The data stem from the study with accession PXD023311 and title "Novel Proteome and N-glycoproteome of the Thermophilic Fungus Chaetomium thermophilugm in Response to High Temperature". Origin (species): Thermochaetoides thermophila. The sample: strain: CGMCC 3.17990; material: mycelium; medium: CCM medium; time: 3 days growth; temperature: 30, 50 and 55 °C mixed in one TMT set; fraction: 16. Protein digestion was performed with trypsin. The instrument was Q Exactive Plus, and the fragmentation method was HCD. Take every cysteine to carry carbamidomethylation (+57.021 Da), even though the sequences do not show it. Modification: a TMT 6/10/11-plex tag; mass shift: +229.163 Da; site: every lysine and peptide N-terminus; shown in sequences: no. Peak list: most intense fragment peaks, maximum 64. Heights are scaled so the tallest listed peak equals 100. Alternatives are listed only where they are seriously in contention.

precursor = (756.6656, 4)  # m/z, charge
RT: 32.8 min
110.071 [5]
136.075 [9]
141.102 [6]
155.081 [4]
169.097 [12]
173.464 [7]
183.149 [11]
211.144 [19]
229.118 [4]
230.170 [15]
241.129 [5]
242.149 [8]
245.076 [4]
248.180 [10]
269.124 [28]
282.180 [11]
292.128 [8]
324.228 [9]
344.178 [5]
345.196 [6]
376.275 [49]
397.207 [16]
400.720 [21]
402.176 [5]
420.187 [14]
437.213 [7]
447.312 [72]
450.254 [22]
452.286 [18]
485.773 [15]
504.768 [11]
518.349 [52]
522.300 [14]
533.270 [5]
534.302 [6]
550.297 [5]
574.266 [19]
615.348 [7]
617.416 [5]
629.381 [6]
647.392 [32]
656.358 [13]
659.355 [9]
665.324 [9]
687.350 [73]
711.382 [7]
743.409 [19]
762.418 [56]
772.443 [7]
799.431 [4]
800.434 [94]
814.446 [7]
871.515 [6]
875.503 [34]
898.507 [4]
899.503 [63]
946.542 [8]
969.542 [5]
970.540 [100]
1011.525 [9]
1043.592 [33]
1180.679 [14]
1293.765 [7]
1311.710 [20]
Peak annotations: [(376.275, "y1"), (447.312, "y2"), (518.349, "y3"), (647.392, "y4"), (762.418, "y5"), (875.503, "y6"), (946.542, "y7"), (1043.592, "y8"), (522.300, "y8++"), (1311.710, "y11"), (656.358, "y11++"), (345.196, "b1"), (574.266, "b3"), (687.350, "b4"), (800.434, "b5"), (899.503, "b6"), (970.540, "b7"), (1180.679, "b9"), (1293.765, "b10"), (629.381, "y4-H2O"), (711.382, "y12-H2O++"), (659.355, "a4"), (772.443, "a5"), (141.102, "int AP-CO"), (155.081, "int PG"), (169.097, "int AP"), (183.149, "int PL-CO"), (211.144, "int PL"), (229.118, "int LD"), (242.149, "int IQ"), (245.076, "int DE"), (269.124, "int PGN"), (282.180, "int APL"), (292.128, "int QY"), (324.228, "int PLI"), (397.207, "int PALD"), (420.187, "int QYQ"), (437.213, "int PGNPA"), (452.286, "int PLIQ"), (533.270, "int IQYQ"), (550.297, "int PGNPAL"), (615.348, "int PLIQY"), (743.409, "int PLIQYQ"), (136.075, "imm Y"), (230.170, "intact tag")]
First choice: N[Deamidated]DNLLVAPLIQYQPGNPALDEAAK
Probability correct: 85%
Next best: NDN[Deamidated]LLVAPLIQYQPGNPALDEAAK [10%]
The site of the modification is ambiguous.
PTMs: deamidation on N1 | Elemental formula: C130[13C]8H221N31[15N]2O42 | Precursor mass error: -1.6 ppm | Matched intensity: 86% | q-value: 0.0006 | From protein: Putative FAD binding protein (CTHT_0046740, G0S9Q6) | Protein positions: 425-448 | Protein's organism: Chaetomium thermophilum | Neutral mass: 3022.633 Da